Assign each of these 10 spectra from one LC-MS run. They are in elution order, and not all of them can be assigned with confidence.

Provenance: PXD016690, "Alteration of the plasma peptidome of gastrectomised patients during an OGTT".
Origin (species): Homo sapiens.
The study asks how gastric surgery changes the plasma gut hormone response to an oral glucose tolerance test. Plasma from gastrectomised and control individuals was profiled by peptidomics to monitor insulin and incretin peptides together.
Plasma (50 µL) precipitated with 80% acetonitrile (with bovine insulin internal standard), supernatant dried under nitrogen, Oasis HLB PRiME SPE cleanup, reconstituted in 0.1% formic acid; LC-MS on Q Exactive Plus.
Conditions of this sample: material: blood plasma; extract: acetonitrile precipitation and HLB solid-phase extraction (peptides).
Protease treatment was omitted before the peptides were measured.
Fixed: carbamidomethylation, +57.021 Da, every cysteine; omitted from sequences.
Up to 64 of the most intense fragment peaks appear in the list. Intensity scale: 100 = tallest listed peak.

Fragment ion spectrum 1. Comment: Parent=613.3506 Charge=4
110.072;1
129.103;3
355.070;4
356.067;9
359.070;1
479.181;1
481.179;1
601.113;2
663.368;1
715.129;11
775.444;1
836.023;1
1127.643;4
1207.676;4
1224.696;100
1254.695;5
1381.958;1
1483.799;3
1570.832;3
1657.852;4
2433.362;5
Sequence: KPKKPLTSSSAAPQRPISTQRTA, probability 60%
Observed mass: 2449.373 Da
Identified fragments:
110.072;1 "unknown"
129.103;3 "unknown"
355.070;4 "unknown"
356.067;9 "unknown"
359.070;1 "unknown"
479.181;1 "unknown"
481.179;1 "unknown"
601.113;2 "unknown"
663.368;1 "y12++"
715.129;11 "unknown"
775.444;1 "unknown"
836.023;1 "unknown"
1127.643;4 "unknown"
1207.676;4 "unknown"
1224.696;100 "unknown"
1254.695;5 "y11+"
1381.958;1 "unknown"
1483.799;3 "y14+"
1570.832;3 "y15+"
1657.852;4 "y16+"
2433.362;5 "unknown"

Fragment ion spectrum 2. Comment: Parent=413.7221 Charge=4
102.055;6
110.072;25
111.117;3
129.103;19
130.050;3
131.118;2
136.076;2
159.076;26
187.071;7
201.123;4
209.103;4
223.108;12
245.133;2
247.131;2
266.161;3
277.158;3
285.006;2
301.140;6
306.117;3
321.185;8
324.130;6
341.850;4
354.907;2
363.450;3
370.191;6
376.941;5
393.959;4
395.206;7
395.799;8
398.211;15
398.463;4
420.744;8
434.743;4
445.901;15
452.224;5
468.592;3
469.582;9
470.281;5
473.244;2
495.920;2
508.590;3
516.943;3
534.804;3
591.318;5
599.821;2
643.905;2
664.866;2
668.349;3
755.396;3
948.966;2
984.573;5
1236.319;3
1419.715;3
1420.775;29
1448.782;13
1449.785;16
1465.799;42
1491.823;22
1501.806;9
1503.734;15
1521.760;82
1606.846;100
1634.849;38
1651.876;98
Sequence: DAHKSEVAHRFKDL-(-0.98), probability 90%
PTMs: amidation on the C-terminus
Matched intensity: 35%
Taxon: Homo sapiens
Observed mass: 1650.859 Da
Stretches of unproven order: D1-A2, S5-E6, V7-K12
Identified fragments:
102.055;6 "imm E"
110.072;25 "imm H"
111.117;3 "unknown"
129.103;19 "unknown"
130.050;3 "unknown"
131.118;2 "y1+"
136.076;2 "unknown"
159.076;26 "a2+"
187.071;7 "b2+"
201.123;4 "unknown"
209.103;4 "unknown"
223.108;12 "unknown"
245.133;2 "unknown"
247.131;2 "unknown"
266.161;3 "unknown"
277.158;3 "unknown"
285.006;2 "unknown"
301.140;6 "unknown"
306.117;3 "b3-H2O+"
321.185;8 "unknown"
324.130;6 "b3+"
341.850;4 "unknown"
354.907;2 "unknown"
363.450;3 "unknown"
370.191;6 "unknown"
376.941;5 "unknown"
393.959;4 "unknown"
395.206;7 "unknown"
395.799;8 "unknown"
398.211;15 "unknown"
398.463;4 "unknown"
420.744;8 "unknown"
434.743;4 "y7-NH3++"
445.901;15 "unknown"
452.224;5 "b4+"
468.592;3 "unknown"
469.582;9 "b12+++"
470.281;5 "unknown"
473.244;2 "unknown"
495.920;2 "unknown"
508.590;3 "unknown"
516.943;3 "unknown"
534.804;3 "unknown"
591.318;5 "unknown"
599.821;2 "unknown"
643.905;2 "unknown"
664.866;2 "y11++"
668.349;3 "unknown"
755.396;3 "unknown"
948.966;2 "unknown"
984.573;5 "y8+"
1236.319;3 "unknown"
1419.715;3 "unknown"
1420.775;29 "unknown"
1448.782;13 "y12-NH3+"
1449.785;16 "y12-NH3+ M+1"
1465.799;42 "y12+"
1491.823;22 "unknown"
1501.806;9 "unknown"
1503.734;15 "b13-H2O+"
1521.760;82 "b13+"
1606.846;100 "unknown"
1634.849;38 "unknown"
1651.876;98 "unknown"

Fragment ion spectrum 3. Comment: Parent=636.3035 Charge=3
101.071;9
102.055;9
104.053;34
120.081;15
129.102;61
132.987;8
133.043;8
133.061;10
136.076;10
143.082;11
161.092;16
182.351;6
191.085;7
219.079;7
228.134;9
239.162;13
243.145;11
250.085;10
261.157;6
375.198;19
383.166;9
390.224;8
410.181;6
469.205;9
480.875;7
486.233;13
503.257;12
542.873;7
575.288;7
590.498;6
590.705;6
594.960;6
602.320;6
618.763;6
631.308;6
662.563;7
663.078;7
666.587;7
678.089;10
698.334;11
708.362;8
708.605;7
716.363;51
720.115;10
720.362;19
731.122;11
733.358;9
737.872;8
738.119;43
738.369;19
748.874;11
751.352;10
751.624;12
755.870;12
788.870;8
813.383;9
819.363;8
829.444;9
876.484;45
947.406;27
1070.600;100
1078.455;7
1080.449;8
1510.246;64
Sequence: SMKEVDEQMLNVQNKN, probability 99%
PTMs: none
Matched intensity: 27%
Observed mass: 1905.889 Da
Stretches of unproven order: S1-M2, K3-V5, D6-E7
Identified fragments:
101.071;9 "imm Q"
102.055;9 "imm E"
104.053;34 "imm M"
120.081;15 "unknown"
129.102;61 "unknown"
132.987;8 "unknown"
133.043;8 "unknown"
133.061;10 "y1+"
136.076;10 "unknown"
143.082;11 "unknown"
161.092;16 "unknown"
182.351;6 "unknown"
191.085;7 "a2+"
219.079;7 "b2+"
228.134;9 "unknown"
239.162;13 "unknown"
243.145;11 "y2-H2O+"
250.085;10 "unknown"
261.157;6 "y2+"
375.198;19 "y3+"
383.166;9 "unknown"
390.224;8 "unknown"
410.181;6 "b7++"
469.205;9 "unknown"
480.875;7 "unknown"
486.233;13 "y4-NH3+"
503.257;12 "y4+"
542.873;7 "unknown"
575.288;7 "b5+"
590.498;6 "unknown"
590.705;6 "unknown"
594.960;6 "unknown"
602.320;6 "y5+"
618.763;6 "unknown"
631.308;6 "unknown"
662.563;7 "unknown"
663.078;7 "unknown"
666.587;7 "unknown"
678.089;10 "unknown"
698.334;11 "unknown"
708.362;8 "unknown"
708.605;7 "unknown"
716.363;51 "y6+"
720.115;10 "unknown"
720.362;19 "unknown"
731.122;11 "unknown"
733.358;9 "unknown"
737.872;8 "unknown"
738.119;43 "unknown"
738.369;19 "unknown"
748.874;11 "unknown"
751.352;10 "unknown"
751.624;12 "unknown"
755.870;12 "unknown"
788.870;8 "unknown"
813.383;9 "unknown"
819.363;8 "b7+"
829.444;9 "y7+"
876.484;45 "unknown"
947.406;27 "b8+"
1070.600;100 "unknown"
1078.455;7 "b9+"
1080.449;8 "unknown"
1510.246;64 "unknown"

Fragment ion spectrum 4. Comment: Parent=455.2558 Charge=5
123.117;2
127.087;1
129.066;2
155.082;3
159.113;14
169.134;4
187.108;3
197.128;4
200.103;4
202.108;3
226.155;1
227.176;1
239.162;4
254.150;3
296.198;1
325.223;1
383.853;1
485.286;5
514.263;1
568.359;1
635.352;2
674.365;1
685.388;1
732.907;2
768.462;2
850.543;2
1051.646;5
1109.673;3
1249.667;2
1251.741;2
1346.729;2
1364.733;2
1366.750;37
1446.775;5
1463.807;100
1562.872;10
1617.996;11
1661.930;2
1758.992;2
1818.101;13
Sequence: SVGAAAGPVVPPCPGRIRHFKV, probability 90%
PTMs: only the fixed ones
Matched intensity: 73%
Taxon: Homo sapiens
Observed mass: 2271.243 Da
Stretches of unproven order: S1-V2, G3-G7, P14-H19, F20-V22
Identified fragments:
123.117;2 "unknown"
127.087;1 "internal GP-CO"
129.066;2 "internal GA"
155.082;3 "internal GP"
159.113;14 "a2+"
169.134;4 "unknown"
187.108;3 "b2+"
197.128;4 "y3++"
200.103;4 "internal GAA"
202.108;3 "unknown"
226.155;1 "unknown"
227.176;1 "unknown"
239.162;4 "unknown"
254.150;3 "internal GPV"
296.198;1 "internal PVV"
325.223;1 "unknown"
383.853;1 "unknown"
485.286;5 "unknown"
514.263;1 "b7+"
568.359;1 "unknown"
635.352;2 "y10++"
674.365;1 "unknown"
685.388;1 "unknown"
732.907;2 "unknown"
768.462;2 "unknown"
850.543;2 "unknown"
1051.646;5 "unknown"
1109.673;3 "y9+"
1249.667;2 "unknown"
1251.741;2 "unknown"
1346.729;2 "unknown"
1364.733;2 "unknown"
1366.750;37 "y11+"
1446.775;5 "y12-NH3+"
1463.807;100 "y12+"
1562.872;10 "y13+"
1617.996;11 "unknown"
1661.930;2 "y14+"
1758.992;2 "y15+"
1818.101;13 "unknown"

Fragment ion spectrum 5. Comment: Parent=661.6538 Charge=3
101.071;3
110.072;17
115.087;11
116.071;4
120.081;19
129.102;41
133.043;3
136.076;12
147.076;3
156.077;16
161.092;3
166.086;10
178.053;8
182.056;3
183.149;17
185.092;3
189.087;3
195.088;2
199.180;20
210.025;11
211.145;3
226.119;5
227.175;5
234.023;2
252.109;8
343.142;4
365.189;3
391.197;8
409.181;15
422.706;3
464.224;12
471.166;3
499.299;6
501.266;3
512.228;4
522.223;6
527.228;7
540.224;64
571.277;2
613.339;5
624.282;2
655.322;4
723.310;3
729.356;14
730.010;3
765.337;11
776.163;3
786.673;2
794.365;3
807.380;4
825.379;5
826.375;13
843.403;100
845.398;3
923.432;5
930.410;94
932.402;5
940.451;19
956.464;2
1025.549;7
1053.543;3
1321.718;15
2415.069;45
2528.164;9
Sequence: STKPSPMNPLPSSHMPGAF, probability 99%
PTMs: none
Matched intensity: 60%
Taxon: Homo sapiens
Observed mass: 1981.940 Da
Stretches of unproven order: S1-T2, K3-S5, P6-M7, P11-M15, G17-A18
Identified fragments:
101.071;3 "unknown"
110.072;17 "imm H"
115.087;11 "unknown"
116.071;4 "unknown"
120.081;19 "imm F"
129.102;41 "unknown"
133.043;3 "unknown"
136.076;12 "unknown"
147.076;3 "unknown"
156.077;16 "unknown"
161.092;3 "a2+"
166.086;10 "y1+"
178.053;8 "unknown"
182.056;3 "unknown"
183.149;17 "internal PL-CO"
185.092;3 "internal PS"
189.087;3 "b2+"
195.088;2 "unknown"
199.180;20 "unknown"
210.025;11 "unknown"
211.145;3 "internal PL"
226.119;5 "internal PGA"
227.175;5 "unknown"
234.023;2 "unknown"
252.109;8 "unknown"
343.142;4 "internal PMN"
365.189;3 "b7++"
391.197;8 "y4+"
409.181;15 "internal PSSH"
422.706;3 "unknown"
464.224;12 "unknown"
471.166;3 "unknown"
499.299;6 "unknown"
501.266;3 "b5+"
512.228;4 "unknown"
522.223;6 "unknown"
527.228;7 "internal PSPMN"
540.224;64 "internal PSSHM"
571.277;2 "unknown"
613.339;5 "unknown"
624.282;2 "internal PSPMNP"
655.322;4 "unknown"
723.310;3 "unknown"
729.356;14 "b7+"
730.010;3 "unknown"
765.337;11 "unknown"
776.163;3 "unknown"
786.673;2 "unknown"
794.365;3 "unknown"
807.380;4 "unknown"
825.379;5 "b8-H2O+"
826.375;13 "b8-NH3+"
843.403;100 "b8+"
845.398;3 "b16++"
923.432;5 "b9-NH3+"
930.410;94 "y9+"
932.402;5 "unknown"
940.451;19 "b9+"
956.464;2 "unknown"
1025.549;7 "a10+"
1053.543;3 "b10+"
1321.718;15 "unknown"
2415.069;45 "unknown"
2528.164;9 "unknown"

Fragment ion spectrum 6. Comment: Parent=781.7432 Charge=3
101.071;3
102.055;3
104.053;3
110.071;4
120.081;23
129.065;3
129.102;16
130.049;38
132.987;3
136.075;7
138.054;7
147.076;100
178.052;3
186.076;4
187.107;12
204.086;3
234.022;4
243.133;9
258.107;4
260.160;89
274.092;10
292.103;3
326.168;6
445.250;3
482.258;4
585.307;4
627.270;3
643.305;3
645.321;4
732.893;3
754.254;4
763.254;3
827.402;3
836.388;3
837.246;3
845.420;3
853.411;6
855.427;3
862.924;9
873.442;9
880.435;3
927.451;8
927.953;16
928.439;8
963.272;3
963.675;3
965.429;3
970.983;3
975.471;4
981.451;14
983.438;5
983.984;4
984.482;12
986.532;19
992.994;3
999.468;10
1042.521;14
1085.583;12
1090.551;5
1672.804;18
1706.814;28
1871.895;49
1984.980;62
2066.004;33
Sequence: QEKQELNEPPKQSTSFLVLQ, probability 90%
PTMs: none
Matched intensity: 72%
Taxon: Homo sapiens
Observed mass: 2342.208 Da
Stretches of unproven order: Q1-E2, K3-E5, L6-E8, P9-S15
Identified fragments:
101.071;3 "a1+"
102.055;3 "imm E"
104.053;3 "unknown"
110.071;4 "unknown"
120.081;23 "imm F"
129.065;3 "y1-H2O+"
129.102;16 "unknown"
130.049;38 "y1-NH3+"
132.987;3 "unknown"
136.075;7 "unknown"
138.054;7 "unknown"
147.076;100 "y1+"
178.052;3 "unknown"
186.076;4 "unknown"
187.107;12 "unknown"
204.086;3 "unknown"
234.022;4 "unknown"
243.133;9 "y2-NH3+"
258.107;4 "b2+"
260.160;89 "y2+"
274.092;10 "unknown"
292.103;3 "unknown"
326.168;6 "unknown"
445.250;3 "unknown"
482.258;4 "unknown"
585.307;4 "unknown"
627.270;3 "unknown"
643.305;3 "b5+"
645.321;4 "unknown"
732.893;3 "unknown"
754.254;4 "unknown"
763.254;3 "unknown"
827.402;3 "unknown"
836.388;3 "unknown"
837.246;3 "unknown"
845.420;3 "unknown"
853.411;6 "b7-NH3+"
855.427;3 "unknown"
862.924;9 "b15++"
873.442;9 "unknown"
880.435;3 "unknown"
927.451;8 "b16-H2O++"
927.953;16 "b16-NH3++"
928.439;8 "unknown"
963.272;3 "unknown"
963.675;3 "unknown"
965.429;3 "unknown"
970.983;3 "y17-NH3++"
975.471;4 "unknown"
981.451;14 "b8-H2O+"
983.438;5 "unknown"
983.984;4 "b17-H2O++"
984.482;12 "b17-NH3++"
986.532;19 "unknown"
992.994;3 "b17++"
999.468;10 "b8+"
1042.521;14 "b18++"
1085.583;12 "unknown"
1090.551;5 "b19-NH3++"
1672.804;18 "unknown"
1706.814;28 "b15-H2O+"
1871.895;49 "b16+"
1984.980;62 "b17+"
2066.004;33 "b18-H2O+"

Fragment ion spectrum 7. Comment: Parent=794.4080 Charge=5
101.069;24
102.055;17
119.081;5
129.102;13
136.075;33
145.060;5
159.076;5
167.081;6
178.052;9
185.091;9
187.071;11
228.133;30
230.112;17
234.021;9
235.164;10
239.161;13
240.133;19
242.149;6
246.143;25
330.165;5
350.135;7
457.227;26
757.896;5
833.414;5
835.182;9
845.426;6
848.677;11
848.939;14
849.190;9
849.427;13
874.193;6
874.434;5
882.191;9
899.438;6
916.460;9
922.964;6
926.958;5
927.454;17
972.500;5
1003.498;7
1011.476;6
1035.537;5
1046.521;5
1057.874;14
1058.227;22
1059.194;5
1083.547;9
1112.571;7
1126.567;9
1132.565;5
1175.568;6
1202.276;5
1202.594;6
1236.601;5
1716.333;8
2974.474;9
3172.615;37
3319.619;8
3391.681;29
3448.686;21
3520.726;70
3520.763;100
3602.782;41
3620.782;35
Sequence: unknown
Observed mass: 3967.004 Da

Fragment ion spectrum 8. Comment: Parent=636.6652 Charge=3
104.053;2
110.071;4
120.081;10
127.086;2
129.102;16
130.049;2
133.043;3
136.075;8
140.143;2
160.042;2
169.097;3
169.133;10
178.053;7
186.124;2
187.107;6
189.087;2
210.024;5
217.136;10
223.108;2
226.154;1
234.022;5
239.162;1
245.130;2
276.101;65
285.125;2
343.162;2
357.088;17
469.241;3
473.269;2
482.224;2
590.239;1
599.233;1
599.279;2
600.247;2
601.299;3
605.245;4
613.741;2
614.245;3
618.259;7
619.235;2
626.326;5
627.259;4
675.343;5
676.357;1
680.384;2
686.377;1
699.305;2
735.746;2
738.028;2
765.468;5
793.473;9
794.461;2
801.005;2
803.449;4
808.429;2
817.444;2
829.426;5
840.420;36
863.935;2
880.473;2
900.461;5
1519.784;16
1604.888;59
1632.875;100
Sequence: DVSRPAVDPAANRLGLPC, probability 90%
PTMs: only the fixed ones
Matched intensity: 62%
Taxon: Homo sapiens
Observed mass: 1906.974 Da
Stretches of unproven order: D1-A6, V7-D8, N12-R13, L14-G15, P17-C18
Identified fragments:
104.053;2 "unknown"
110.071;4 "unknown"
120.081;10 "unknown"
127.086;2 "unknown"
129.102;16 "unknown"
130.049;2 "unknown"
133.043;3 "imm C(cam)"
136.075;8 "unknown"
140.143;2 "unknown"
160.042;2 "unknown"
169.097;3 "internal PA"
169.133;10 "unknown"
178.053;7 "unknown"
186.124;2 "unknown"
187.107;6 "a2+"
189.087;2 "unknown"
210.024;5 "unknown"
217.136;10 "unknown"
223.108;2 "unknown"
226.154;1 "unknown"
234.022;5 "unknown"
239.162;1 "unknown"
245.130;2 "unknown"
276.101;65 "y2+"
285.125;2 "unknown"
343.162;2 "unknown"
357.088;17 "unknown"
469.241;3 "b9++"
473.269;2 "unknown"
482.224;2 "unknown"
590.239;1 "unknown"
599.233;1 "unknown"
599.279;2 "unknown"
600.247;2 "unknown"
601.299;3 "unknown"
605.245;4 "unknown"
613.741;2 "unknown"
614.245;3 "unknown"
618.259;7 "unknown"
619.235;2 "unknown"
626.326;5 "b6+"
627.259;4 "unknown"
675.343;5 "b13++"
676.357;1 "unknown"
680.384;2 "unknown"
686.377;1 "unknown"
699.305;2 "unknown"
735.746;2 "unknown"
738.028;2 "unknown"
765.468;5 "unknown"
793.473;9 "unknown"
794.461;2 "unknown"
801.005;2 "unknown"
803.449;4 "unknown"
808.429;2 "b16-NH3++"
817.444;2 "unknown"
829.426;5 "y7+"
840.420;36 "b8+"
863.935;2 "unknown"
880.473;2 "unknown"
900.461;5 "y8+"
1519.784;16 "b15+"
1604.888;59 "a16+"
1632.875;100 "b16+"

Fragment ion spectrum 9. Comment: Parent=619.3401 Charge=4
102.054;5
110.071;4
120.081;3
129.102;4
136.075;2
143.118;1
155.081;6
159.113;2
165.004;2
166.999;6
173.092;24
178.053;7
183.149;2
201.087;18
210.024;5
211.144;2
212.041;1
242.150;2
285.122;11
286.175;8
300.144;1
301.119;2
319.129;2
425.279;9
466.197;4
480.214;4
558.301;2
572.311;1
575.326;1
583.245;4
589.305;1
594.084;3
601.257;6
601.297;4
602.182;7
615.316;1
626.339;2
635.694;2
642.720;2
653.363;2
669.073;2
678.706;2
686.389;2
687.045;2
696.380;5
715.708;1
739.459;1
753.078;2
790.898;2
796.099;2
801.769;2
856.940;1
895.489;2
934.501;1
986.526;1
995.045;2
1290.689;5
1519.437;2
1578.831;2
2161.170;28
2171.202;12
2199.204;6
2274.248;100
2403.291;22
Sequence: AELQEGARQKLHELQEKLSPLG, probability 55%
Observed mass: 2473.331 Da
Identified fragments:
102.054;5 "imm E"
110.071;4 "imm H"
120.081;3 "unknown"
129.102;4 "unknown"
136.075;2 "unknown"
143.118;1 "unknown"
155.081;6 "unknown"
159.113;2 "unknown"
165.004;2 "unknown"
166.999;6 "unknown"
173.092;24 "a2+"
178.053;7 "unknown"
183.149;2 "internal PL-CO"
201.087;18 "b2+"
210.024;5 "unknown"
211.144;2 "internal PL"
212.041;1 "unknown"
242.150;2 "internal LQ"
285.122;11 "unknown"
286.175;8 "y3+"
300.144;1 "unknown"
301.119;2 "unknown"
319.129;2 "unknown"
425.279;9 "unknown"
466.197;4 "unknown"
480.214;4 "unknown"
558.301;2 "unknown"
572.311;1 "unknown"
575.326;1 "unknown"
583.245;4 "unknown"
589.305;1 "unknown"
594.084;3 "unknown"
601.257;6 "unknown"
601.297;4 "unknown"
602.182;7 "unknown"
615.316;1 "unknown"
626.339;2 "unknown"
635.694;2 "unknown"
642.720;2 "unknown"
653.363;2 "unknown"
669.073;2 "unknown"
678.706;2 "unknown"
686.389;2 "unknown"
687.045;2 "unknown"
696.380;5 "unknown"
715.708;1 "unknown"
739.459;1 "unknown"
753.078;2 "unknown"
790.898;2 "unknown"
796.099;2 "unknown"
801.769;2 "y21+++"
856.940;1 "unknown"
895.489;2 "unknown"
934.501;1 "unknown"
986.526;1 "unknown"
995.045;2 "unknown"
1290.689;5 "unknown"
1519.437;2 "unknown"
1578.831;2 "unknown"
2161.170;28 "y19+"
2171.202;12 "unknown"
2199.204;6 "unknown"
2274.248;100 "y20+"
2403.291;22 "y21+"

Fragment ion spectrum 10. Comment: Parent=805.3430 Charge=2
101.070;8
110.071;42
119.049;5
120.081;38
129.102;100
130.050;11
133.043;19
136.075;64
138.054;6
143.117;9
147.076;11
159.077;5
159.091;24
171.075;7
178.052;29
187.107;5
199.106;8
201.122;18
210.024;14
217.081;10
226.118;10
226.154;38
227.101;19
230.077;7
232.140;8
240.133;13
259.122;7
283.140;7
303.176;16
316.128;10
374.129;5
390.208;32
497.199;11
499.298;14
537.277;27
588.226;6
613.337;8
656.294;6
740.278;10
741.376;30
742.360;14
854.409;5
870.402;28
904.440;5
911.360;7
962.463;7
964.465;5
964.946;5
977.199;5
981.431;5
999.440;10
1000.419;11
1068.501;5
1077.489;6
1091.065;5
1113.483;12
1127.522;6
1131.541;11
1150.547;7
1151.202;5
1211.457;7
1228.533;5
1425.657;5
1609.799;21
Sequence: (-17.03)-QGVNDNEEGFFSARG, probability 90%
PTMs: cyclisation to pyroglutamate on the N-terminus
Matched intensity: 28%
Taxon: Homo sapiens
Observed mass: 1608.671 Da
Stretches of unproven order: Q1-N4, G9-F10, R14-G15
Identified fragments:
101.070;8 "imm Q"
110.071;42 "unknown"
119.049;5 "unknown"
120.081;38 "imm F"
129.102;100 "unknown"
130.050;11 "unknown"
133.043;19 "unknown"
136.075;64 "unknown"
138.054;6 "unknown"
143.117;9 "unknown"
147.076;11 "unknown"
159.077;5 "unknown"
159.091;24 "unknown"
171.075;7 "unknown"
178.052;29 "unknown"
187.107;5 "unknown"
199.106;8 "unknown"
201.122;18 "unknown"
210.024;14 "unknown"
217.081;10 "unknown"
226.118;10 "unknown"
226.154;38 "unknown"
227.101;19 "unknown"
230.077;7 "unknown"
232.140;8 "y2+"
240.133;13 "a3+"
259.122;7 "unknown"
283.140;7 "unknown"
303.176;16 "y3+"
316.128;10 "unknown"
374.129;5 "unknown"
390.208;32 "y4+"
497.199;11 "b5+"
499.298;14 "unknown"
537.277;27 "y5+"
588.226;6 "unknown"
613.337;8 "unknown"
656.294;6 "unknown"
740.278;10 "b7+"
741.376;30 "y7+"
742.360;14 "unknown"
854.409;5 "unknown"
870.402;28 "y8+"
904.440;5 "unknown"
911.360;7 "unknown"
962.463;7 "unknown"
964.465;5 "unknown"
964.946;5 "unknown"
977.199;5 "unknown"
981.431;5 "y9-H2O+"
999.440;10 "y9+"
1000.419;11 "unknown"
1068.501;5 "unknown"
1077.489;6 "unknown"
1091.065;5 "unknown"
1113.483;12 "y10+"
1127.522;6 "unknown"
1131.541;11 "unknown"
1150.547;7 "unknown"
1151.202;5 "unknown"
1211.457;7 "unknown"
1228.533;5 "y11+"
1425.657;5 "unknown"
1609.799;21 "unknown"